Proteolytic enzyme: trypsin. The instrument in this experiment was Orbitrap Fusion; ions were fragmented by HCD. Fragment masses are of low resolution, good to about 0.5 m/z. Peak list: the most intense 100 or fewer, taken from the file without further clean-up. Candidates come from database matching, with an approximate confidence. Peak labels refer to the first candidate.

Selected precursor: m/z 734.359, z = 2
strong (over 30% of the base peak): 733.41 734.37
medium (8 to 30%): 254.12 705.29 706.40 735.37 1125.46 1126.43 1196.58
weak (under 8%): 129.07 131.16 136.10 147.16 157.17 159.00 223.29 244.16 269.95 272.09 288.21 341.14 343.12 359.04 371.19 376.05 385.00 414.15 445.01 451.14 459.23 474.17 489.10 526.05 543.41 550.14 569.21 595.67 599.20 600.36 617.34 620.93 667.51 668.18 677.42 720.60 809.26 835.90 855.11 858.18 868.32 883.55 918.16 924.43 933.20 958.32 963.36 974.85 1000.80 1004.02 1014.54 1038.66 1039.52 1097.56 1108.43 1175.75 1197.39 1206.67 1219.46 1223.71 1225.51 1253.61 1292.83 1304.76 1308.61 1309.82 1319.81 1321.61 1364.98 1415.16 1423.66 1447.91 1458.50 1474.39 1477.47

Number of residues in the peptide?
Its length is 14 residues.

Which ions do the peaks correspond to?
288.21 = y2, 451.14 = y3, 550.14 = y4, 809.26 = y7, 924.43 = y8, 1038.66 = y9, 1125.46 = y10, 1196.58 = y11, 1309.82 = y12, 159.00 = b2, 272.09 = b3, 343.12 = b4, 918.16 = b10, 157.17 = y1-18, 1108.43 = y10-17, 254.12 = b3-18, 131.16 = a2, 244.16 = a3, 136.10 = imm. Y, 1039.52 = y9+i, 1126.43 = y10+i, 1197.39 = y11+i

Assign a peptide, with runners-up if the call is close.
GTLASNDSGDVYLR
Conf.: 99%

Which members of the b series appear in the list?
b2, b3, b4 and b10.